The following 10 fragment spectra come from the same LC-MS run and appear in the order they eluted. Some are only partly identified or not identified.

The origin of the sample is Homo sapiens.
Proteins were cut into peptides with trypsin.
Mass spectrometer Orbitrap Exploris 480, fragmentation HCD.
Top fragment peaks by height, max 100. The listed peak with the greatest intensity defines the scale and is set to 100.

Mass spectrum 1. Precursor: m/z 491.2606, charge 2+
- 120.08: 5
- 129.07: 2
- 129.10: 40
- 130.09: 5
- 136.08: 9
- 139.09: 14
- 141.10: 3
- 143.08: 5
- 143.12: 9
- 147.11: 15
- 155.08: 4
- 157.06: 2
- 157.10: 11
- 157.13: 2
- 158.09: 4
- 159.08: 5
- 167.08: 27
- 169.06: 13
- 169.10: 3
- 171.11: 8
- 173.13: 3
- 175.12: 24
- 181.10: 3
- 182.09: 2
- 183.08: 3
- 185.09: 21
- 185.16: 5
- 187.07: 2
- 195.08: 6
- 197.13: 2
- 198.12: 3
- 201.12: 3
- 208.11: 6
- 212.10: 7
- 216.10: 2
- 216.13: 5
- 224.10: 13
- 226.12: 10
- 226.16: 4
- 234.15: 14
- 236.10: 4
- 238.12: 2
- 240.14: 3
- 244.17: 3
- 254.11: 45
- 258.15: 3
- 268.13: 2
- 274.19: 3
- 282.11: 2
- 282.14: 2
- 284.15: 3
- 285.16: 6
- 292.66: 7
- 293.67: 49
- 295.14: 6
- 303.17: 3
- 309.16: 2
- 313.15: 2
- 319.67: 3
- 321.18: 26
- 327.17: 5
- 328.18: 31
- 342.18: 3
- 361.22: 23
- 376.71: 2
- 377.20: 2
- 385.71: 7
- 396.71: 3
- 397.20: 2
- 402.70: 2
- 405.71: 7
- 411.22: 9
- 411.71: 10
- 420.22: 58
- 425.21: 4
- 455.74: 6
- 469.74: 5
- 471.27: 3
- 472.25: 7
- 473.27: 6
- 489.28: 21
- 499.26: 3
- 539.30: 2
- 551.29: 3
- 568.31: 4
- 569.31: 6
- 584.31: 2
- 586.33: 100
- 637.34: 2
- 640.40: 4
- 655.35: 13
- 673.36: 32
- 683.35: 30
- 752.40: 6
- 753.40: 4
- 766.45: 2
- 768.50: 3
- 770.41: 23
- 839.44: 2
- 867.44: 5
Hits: {"AAS[-18.0106]PSPQSVR": "likely, 80%", "AASPS[-18.0106]PQSVR": "unlikely, 5%"}
The site of the modification is ambiguous.
Protein match: Serine/arginine repetitive matrix protein 1 (SRRM1, Q8IYB3)
Measured neutral mass: 980.507 Da
Peaks accounted for under the best match: 586.33 = y5, 420.22 = y8(2+), 293.67 = y5(2+), 254.11 = int S[-18.0106]PS, 673.36 = y6, 328.18 = y6-18(2+), 167.08 = int S[-18.0106]P, 175.12 = y1, 770.41 = y7, 361.22 = y3, 489.28 = y4, 185.09 = int PS, 139.09 = int S[-18.0106]P-28, 655.35 = y6-18, 157.10 = int PS-28, 226.12 = int PQ, 411.71 = y8-17(2+), 411.22 = y8-18(2+), 212.10 = b3, 472.25 = y4-17, 385.71 = y7(2+), 295.14 = int SPQ-18, 569.31 = y5-17, 285.16 = y5-17(2+), 752.40 = y7-18, 455.74 = y9(2+), 143.08 = b2, 158.09 = y1-17, 236.10 = int S[-18.0106]PS-18, 274.19 = y2, 198.12 = int PQ-28, 471.27 = y4-18, 839.44 = y8, 216.10 = int QS, 309.16 = b4, 313.15 = int SPQ, 238.12 = int AS[-18.0106]P, 376.71 = y7-18(2+), 282.14 = int PSP

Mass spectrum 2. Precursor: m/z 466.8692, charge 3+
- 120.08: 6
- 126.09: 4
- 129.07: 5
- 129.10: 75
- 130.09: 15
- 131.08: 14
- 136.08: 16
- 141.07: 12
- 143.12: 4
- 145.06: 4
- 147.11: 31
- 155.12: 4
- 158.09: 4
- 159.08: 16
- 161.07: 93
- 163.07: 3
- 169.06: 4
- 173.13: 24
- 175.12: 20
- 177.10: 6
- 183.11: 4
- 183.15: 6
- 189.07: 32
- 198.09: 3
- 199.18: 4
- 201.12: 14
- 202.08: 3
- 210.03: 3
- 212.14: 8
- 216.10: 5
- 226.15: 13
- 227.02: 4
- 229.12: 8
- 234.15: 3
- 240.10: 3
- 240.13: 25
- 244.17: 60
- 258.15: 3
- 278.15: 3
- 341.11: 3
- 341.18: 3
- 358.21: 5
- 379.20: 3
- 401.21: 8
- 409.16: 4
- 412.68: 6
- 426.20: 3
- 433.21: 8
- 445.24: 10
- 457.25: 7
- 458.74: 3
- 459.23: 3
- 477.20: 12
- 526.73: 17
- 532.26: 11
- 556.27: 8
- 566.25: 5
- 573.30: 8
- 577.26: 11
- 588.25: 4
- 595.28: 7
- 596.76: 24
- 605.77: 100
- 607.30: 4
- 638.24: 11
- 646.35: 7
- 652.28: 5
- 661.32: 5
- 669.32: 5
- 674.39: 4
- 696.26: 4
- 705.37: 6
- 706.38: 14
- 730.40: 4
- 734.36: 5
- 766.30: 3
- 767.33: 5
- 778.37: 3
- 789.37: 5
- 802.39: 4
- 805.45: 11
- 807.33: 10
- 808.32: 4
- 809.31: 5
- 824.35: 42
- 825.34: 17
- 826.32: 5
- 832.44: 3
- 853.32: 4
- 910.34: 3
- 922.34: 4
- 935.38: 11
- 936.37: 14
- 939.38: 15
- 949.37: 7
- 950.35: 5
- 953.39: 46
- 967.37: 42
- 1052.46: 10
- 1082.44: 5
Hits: {"GMGTVEGGDQSNPK with a sodium ion in place of a proton (+21.982 Da) (unlocalised)": "probable, 90%"}
Protein match: Treacle protein (TCOF1, Q13428)
Measured neutral mass: 1397.586 Da
Peaks accounted for: 605.77 = y12(2+), 161.07 = a2, 129.10 = y1-18, 244.17 = y2, 953.39 = y9, 824.35 = y8, 189.07 = b2, 147.11 = y1, 240.13 = int GTV-18, 596.76 = y12-18(2+), 173.13 = int TV-28, 526.73 = y10(2+), 159.08 = int GT, 130.09 = y1-17, 936.37 = y9-17, 131.08 = int GT-28, 201.12 = int TV, 226.15 = y2-18, 141.07 = int GT-18, 477.20 = y9(2+), 935.38 = y9-18, 577.26 = y11(2+), 1052.46 = y10, 445.24 = y4, 807.33 = y8-17, 229.12 = int VE, 573.30 = y5, 556.27 = y5-17, 412.68 = y8(2+), 767.33 = y7, 358.21 = y3, 216.10 = int QS, 183.11 = int TV-18, 202.08 = int SN, 341.18 = y3-17, 198.09 = int QS-18, 278.15 = y5-18(2+), 258.15 = int GTV

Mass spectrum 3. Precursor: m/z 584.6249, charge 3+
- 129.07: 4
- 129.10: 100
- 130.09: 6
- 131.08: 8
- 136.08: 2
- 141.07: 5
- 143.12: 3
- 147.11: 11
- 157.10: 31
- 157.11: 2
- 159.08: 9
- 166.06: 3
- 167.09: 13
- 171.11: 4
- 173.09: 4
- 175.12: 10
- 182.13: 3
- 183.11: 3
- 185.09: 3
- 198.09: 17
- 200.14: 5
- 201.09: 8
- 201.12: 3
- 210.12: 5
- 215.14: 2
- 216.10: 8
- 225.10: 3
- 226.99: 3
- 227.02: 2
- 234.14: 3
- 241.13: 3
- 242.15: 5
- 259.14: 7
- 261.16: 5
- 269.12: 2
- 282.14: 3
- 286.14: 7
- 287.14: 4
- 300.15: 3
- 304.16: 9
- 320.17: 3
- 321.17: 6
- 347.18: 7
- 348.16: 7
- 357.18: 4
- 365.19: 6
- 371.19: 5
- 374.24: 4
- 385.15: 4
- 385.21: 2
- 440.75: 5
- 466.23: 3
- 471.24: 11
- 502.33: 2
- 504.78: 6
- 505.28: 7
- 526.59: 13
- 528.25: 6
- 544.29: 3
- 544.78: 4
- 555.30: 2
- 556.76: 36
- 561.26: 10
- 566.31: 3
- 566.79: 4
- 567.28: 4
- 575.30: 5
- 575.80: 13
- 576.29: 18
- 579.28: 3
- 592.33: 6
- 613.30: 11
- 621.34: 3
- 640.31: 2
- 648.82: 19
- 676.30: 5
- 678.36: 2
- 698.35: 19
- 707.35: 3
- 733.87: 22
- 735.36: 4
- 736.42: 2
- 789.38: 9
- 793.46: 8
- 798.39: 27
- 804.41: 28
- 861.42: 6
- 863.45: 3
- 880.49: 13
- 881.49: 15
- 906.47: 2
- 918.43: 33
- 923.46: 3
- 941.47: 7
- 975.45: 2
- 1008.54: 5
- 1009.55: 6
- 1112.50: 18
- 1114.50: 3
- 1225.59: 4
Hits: {"GVEAVAIHGGK[+57.0215]DQEER": "possible, 40%", "GVEAVAIH[+57.0215]GGKDQEER": "unlikely, 35%"}
The site of the modification is ambiguous.
Measured neutral mass: 1750.853 Da
Peaks accounted for under the best match: 129.10 = a2, 556.76 = y9(2+), 918.43 = y7, 157.10 = b2, 798.39 = y14(2+), 733.87 = y13(2+), 698.35 = y12(2+), 648.82 = y11(2+), 1112.50 = y9, 613.30 = y10(2+), 561.26 = y4, 175.12 = y1, 304.16 = y2, 789.38 = b15(2+), 201.09 = int EA, 286.14 = b3, 365.19 = int IHGG, 371.19 = int EAVA, 242.15 = int AVA, 676.30 = y5, 357.18 = b4, 173.09 = int EA-28, 287.14 = y2-17, 171.11 = int AV, 1225.59 = y10, 282.14 = int VEA-18, 300.15 = int VEA, 143.12 = int AV-28, 975.45 = y8, 640.31 = y11-17(2+)

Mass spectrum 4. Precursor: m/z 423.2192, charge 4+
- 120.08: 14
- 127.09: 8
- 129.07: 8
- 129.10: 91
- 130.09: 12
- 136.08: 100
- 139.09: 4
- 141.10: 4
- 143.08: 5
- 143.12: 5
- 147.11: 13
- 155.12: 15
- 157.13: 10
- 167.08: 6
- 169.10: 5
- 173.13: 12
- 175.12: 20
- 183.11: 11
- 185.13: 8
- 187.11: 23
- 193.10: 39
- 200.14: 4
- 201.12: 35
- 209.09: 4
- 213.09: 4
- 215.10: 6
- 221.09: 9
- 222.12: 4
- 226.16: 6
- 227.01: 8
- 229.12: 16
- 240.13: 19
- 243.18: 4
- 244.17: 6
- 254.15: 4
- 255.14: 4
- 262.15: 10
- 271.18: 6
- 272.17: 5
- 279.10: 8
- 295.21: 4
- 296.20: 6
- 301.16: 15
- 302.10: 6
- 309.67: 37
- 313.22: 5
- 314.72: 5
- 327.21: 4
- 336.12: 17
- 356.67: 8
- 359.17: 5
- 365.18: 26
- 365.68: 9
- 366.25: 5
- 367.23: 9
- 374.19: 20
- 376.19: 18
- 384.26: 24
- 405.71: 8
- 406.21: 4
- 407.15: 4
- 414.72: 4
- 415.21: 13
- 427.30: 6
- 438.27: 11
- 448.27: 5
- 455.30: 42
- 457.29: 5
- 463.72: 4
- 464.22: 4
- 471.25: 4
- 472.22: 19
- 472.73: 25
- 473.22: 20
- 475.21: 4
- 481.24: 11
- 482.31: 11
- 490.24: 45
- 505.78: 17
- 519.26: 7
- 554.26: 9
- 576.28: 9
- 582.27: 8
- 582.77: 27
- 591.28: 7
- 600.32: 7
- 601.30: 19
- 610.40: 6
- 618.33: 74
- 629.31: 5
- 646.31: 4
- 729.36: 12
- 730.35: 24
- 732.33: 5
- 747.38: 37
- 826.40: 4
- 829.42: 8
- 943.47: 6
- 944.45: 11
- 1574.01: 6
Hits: no confident match
Measured neutral mass: 1688.848 Da

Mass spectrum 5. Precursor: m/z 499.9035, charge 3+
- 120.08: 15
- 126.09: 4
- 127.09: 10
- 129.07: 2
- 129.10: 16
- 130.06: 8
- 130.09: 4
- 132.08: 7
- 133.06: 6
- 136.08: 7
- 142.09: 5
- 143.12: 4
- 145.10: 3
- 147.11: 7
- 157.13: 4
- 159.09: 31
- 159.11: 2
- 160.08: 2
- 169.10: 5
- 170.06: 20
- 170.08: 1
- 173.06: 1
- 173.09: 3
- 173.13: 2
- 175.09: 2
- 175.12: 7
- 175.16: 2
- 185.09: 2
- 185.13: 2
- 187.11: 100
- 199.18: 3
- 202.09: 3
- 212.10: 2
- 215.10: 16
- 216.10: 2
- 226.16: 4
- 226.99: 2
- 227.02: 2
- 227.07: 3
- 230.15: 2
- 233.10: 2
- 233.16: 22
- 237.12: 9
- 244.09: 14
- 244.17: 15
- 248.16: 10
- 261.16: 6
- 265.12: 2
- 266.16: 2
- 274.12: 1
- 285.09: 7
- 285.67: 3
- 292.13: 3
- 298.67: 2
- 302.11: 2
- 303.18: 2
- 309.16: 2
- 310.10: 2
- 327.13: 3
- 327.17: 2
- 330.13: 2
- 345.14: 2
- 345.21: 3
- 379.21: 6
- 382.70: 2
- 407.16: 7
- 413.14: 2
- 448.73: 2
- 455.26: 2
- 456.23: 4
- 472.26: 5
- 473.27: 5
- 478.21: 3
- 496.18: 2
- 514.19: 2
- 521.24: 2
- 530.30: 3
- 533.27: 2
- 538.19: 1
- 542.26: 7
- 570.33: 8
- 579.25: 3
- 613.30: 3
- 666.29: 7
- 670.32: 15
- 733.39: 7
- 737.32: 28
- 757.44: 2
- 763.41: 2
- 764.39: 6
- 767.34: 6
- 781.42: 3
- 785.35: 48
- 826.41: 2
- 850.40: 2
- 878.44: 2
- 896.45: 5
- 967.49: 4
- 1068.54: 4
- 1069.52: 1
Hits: {"WDQTADQT[-18.0106]PGATPK": "probable, 85%"}
Modified residues: dehydration on T8
Intensity explained: 20%
Protein match: Splicing factor 3B subunit 1 (SF3B1, O75533)
Measured neutral mass: 1496.689 Da
Peaks accounted for: 159.09 = Imm-W, 129.10 = y1-18, 244.17 = y2, 570.33 = y6, 147.11 = y1, 764.39 = y8-17, 473.27 = y5, 896.45 = y9, 967.49 = y10, 226.16 = y2-18, 130.09 = y1-17, 1068.54 = y11, 781.42 = y8, 285.67 = y6(2+), 345.21 = y3, 382.70 = y8-17(2+), 514.19 = b4-17, 878.44 = y9-18, 302.11 = b2, 455.26 = y5-18, 413.14 = b3-17, 763.41 = y8-18, 448.73 = y9(2+), 274.12 = a2

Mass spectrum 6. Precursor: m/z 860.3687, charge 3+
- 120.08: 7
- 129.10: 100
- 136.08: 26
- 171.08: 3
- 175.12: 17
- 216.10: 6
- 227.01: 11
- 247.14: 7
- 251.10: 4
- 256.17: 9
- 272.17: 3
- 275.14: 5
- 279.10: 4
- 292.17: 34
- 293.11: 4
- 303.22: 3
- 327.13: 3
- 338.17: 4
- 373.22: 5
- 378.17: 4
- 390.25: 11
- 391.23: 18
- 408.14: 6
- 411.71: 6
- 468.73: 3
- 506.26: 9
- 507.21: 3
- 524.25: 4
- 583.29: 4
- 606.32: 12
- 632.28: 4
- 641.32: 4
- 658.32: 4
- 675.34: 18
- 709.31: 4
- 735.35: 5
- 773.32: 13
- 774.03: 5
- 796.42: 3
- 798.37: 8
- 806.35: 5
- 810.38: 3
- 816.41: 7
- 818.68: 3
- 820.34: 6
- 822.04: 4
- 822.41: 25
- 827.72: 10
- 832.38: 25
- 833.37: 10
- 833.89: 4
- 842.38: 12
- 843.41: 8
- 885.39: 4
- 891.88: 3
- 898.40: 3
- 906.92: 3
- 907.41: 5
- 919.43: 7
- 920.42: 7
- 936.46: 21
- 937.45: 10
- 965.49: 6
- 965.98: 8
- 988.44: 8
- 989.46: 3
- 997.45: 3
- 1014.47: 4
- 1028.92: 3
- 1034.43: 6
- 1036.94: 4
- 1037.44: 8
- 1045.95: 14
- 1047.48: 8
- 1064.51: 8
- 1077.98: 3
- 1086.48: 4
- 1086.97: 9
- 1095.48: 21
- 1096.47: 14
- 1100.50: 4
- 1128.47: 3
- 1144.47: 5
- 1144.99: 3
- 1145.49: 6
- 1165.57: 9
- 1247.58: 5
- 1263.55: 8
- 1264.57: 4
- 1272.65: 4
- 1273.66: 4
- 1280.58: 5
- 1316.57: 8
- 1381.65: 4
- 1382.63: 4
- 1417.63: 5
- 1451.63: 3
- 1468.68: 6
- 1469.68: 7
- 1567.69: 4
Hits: {"YKVDYESQSTDTQNFS[+79.9663]SESKR": "probable, 90%", "YKVDYESQSTDTQNFSS[+79.9663]ESKR": "unlikely, 5%"}
The site of the modification is ambiguous.
Modified residues: phosphorylation on S16
Intensity explained: 55%
Protein match: Insulin-like growth factor-binding protein 3 (IGFBP3, P17936)
Measured neutral mass: 2578.084 Da
Peaks accounted for under the best match: 292.17 = b2, 136.08 = Imm-Y, 822.41 = y7-98, 1095.48 = y19-98(2+), 936.46 = y8-98, 391.23 = b3, 675.34 = y6-98, 175.12 = y1, 1045.95 = y18-98(2+), 773.32 = y6, 842.38 = y15-98(2+), 606.32 = y5, 390.25 = y3, 827.72 = precursor-98(3+), 1165.57 = y10-98, 506.26 = b4, 1064.51 = y9-98, 1037.44 = y17(2+), 1263.55 = y10, 988.44 = y17-98(2+), 798.37 = b6, 1316.57 = b11, 1469.68 = y13-98 M+1, 120.08 = Imm-F, 1468.68 = y13-98, 216.10 = int SQ, 411.71 = y7-98(2+), 1034.43 = y8, 408.14 = int DYE, 1144.47 = y19(2+), 373.22 = b3-18, 1280.58 = y11-98, 275.14 = b2-17, 907.41 = y16-98(2+) M+1, 1417.63 = b12, 885.39 = b7, 279.10 = int DY, 583.29 = y10-98(2+), 251.10 = int DY-28, 1381.65 = y12-98, 293.11 = int YE, 378.17 = int VDY, 632.28 = y10(2+), 338.17 = y6-98(2+), 709.31 = b12(2+), 1100.50 = b9, 303.22 = y2, 1028.92 = y17-17(2+), 906.92 = y16-98(2+), 507.21 = int VDYE, 468.73 = y8-98(2+)

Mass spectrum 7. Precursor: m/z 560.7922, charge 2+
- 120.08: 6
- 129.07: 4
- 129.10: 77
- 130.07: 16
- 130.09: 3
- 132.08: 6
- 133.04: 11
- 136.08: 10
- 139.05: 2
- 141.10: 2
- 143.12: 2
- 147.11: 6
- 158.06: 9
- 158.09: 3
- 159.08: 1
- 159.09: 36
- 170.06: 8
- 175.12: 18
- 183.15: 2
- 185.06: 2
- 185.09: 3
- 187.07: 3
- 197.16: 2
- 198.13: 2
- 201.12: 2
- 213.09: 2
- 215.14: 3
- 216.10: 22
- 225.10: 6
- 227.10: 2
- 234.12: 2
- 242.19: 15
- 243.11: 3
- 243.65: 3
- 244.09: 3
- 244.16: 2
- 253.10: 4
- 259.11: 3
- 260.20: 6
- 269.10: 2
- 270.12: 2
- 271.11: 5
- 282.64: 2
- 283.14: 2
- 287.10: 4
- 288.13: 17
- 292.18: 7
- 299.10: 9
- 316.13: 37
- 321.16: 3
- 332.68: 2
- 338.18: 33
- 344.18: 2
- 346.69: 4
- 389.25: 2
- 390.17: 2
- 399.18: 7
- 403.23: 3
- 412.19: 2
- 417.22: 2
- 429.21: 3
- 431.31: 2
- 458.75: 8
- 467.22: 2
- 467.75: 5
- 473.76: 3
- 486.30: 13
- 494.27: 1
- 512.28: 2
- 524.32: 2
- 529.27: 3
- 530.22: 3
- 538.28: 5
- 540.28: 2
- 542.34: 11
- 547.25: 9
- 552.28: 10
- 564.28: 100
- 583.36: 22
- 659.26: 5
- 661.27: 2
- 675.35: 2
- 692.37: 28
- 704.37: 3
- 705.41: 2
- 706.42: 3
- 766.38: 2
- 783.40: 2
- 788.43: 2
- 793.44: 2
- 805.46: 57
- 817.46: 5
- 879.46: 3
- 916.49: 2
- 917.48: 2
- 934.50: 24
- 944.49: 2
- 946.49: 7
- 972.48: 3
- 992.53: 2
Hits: {"WELKPEYR": "confident, 99%"}
Modified residues: none
Intensity explained: 53%
Protein match: General transcription factor IIF subunit 2 (GTF2F2, P13984)
Measured neutral mass: 1119.570 Da
Peaks accounted for: 564.28 = y4, 805.46 = y6, 316.13 = b2, 159.09 = Imm-W, 338.18 = y2, 692.37 = y5, 934.50 = y7, 175.12 = y1, 288.13 = a2, 242.19 = int LK, 552.28 = precursor-17(2+), 136.08 = Imm-Y, 547.25 = y4-17, 458.75 = y7-18(2+), 467.75 = y7(2+), 346.69 = y5(2+), 158.09 = y1-17, 429.21 = b3, 321.16 = y2-17, 403.23 = y6(2+), 766.38 = b6-17, 282.64 = y4(2+), 467.22 = y3, 227.10 = int PE, 540.28 = b4-17, 783.40 = b6, 916.49 = y7-18, 788.43 = y6-17, 390.17 = int PEY, 675.35 = y5-17

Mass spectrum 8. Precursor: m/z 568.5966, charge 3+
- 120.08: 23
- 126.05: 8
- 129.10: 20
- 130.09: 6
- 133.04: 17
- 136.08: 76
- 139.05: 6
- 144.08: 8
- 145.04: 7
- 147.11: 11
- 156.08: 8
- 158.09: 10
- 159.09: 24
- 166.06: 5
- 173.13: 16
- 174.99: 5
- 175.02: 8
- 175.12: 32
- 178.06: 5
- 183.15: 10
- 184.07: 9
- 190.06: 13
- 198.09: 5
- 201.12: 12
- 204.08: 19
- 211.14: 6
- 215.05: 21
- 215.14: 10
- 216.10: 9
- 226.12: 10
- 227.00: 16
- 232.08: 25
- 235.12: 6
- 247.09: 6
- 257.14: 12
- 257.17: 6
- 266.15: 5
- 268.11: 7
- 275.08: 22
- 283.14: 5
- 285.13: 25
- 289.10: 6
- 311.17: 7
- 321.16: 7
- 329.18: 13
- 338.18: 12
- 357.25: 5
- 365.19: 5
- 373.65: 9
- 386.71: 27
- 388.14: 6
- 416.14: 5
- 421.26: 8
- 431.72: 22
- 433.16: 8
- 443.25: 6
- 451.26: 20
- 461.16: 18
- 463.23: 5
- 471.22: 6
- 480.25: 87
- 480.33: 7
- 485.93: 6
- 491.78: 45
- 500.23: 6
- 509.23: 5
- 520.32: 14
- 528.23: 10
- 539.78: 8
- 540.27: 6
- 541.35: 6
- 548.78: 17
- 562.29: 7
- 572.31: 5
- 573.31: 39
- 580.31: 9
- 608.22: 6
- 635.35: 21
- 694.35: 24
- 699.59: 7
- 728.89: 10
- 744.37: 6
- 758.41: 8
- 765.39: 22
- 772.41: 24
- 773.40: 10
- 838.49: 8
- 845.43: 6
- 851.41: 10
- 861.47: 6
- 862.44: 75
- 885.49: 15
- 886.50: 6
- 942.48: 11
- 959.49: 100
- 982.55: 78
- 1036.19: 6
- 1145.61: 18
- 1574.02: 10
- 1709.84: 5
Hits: {"[+57.0215]-C[+57.0215]GWFHPPANEIYR": "likely, 75%"}
Measured neutral mass: 1702.768 Da
Peaks accounted for: 959.49 = y8, 480.25 = y8(2+), 136.08 = Imm-Y, 862.44 = y7, 175.12 = y1, 285.13 = int FH, 694.35 = y5, 159.09 = Imm-W, 120.08 = Imm-F, 431.72 = y7(2+), 765.39 = y6, 275.08 = b2, 451.26 = y3, 461.16 = b3, 548.78 = y9(2+), 133.04 = Imm-C(cam), 190.06 = a1, 257.14 = int FH-28, 338.18 = y2, 528.23 = int GWFH, 158.09 = y1-17, 580.31 = y4, 433.16 = a3, 539.78 = y9-18(2+), 562.29 = y4-18, 321.16 = y2-17, 247.09 = a2, 608.22 = b4, 235.12 = int HP, 540.27 = y9-17(2+), 471.22 = int WFH, 266.15 = int PPA

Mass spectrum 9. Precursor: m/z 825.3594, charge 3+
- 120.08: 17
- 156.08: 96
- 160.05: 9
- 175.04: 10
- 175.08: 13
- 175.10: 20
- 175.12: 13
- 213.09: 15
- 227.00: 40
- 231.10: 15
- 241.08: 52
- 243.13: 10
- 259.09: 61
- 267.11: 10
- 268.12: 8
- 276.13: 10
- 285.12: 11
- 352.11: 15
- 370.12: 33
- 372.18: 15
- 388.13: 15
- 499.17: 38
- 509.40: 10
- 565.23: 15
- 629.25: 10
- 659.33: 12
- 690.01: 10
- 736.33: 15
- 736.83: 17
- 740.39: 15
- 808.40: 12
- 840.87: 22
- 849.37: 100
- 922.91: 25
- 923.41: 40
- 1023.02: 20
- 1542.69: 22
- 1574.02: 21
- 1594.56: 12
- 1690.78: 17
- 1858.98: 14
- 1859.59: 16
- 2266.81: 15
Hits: {"EEEELFPESERPEMLSEQEH": "probable, 90%"}
Modified residues: none
Intensity explained: 62%
Protein match: Poly(U)-binding-splicing factor PUF60 (PUF60, Q9UHX1)
Measured neutral mass: 2473.056 Da
Peaks accounted for: 849.37 = y14(2+), 156.08 = y1, 259.09 = b2, 241.08 = b2-18, 923.41 = b15(2+), 499.17 = b4-18, 370.12 = b3-18, 922.91 = y15(2+), 840.87 = y14-17(2+), 120.08 = Imm-F, 736.83 = b12(2+), 388.13 = b3, 231.10 = a2, 736.33 = y12(2+), 372.18 = int EEL, 285.12 = y2, 629.25 = y5, 267.11 = y2-18, 243.13 = int EL

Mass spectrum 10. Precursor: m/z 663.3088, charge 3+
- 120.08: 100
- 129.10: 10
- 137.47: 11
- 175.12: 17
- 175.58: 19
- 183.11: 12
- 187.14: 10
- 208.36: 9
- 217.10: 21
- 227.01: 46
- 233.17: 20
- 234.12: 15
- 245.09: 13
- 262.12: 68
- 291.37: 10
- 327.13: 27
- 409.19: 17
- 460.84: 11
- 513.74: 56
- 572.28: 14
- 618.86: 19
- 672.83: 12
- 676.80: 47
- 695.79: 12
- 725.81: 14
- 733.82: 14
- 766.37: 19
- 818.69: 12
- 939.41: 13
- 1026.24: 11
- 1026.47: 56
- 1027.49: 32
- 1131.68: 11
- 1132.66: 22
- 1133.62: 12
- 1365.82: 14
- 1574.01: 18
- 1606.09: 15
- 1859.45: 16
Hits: {"FNFLNPNDPYH[+57.0215]AYYR": "probable, 90%"}
Modified residues: carbamidomethylation on H11
Intensity explained: 53%
Protein match: Splicing factor 3A subunit 1 (SF3A1, Q15459)
Measured neutral mass: 1986.905 Da
Peaks accounted for: 120.08 = Imm-F, 262.12 = b2, 1026.47 = y7, 513.74 = y7(2+), 676.80 = y10(2+), 327.13 = int PND, 766.37 = y5, 175.12 = y1, 409.19 = b3, 234.12 = a2, 733.82 = y11(2+), 572.28 = y4, 245.09 = b2-17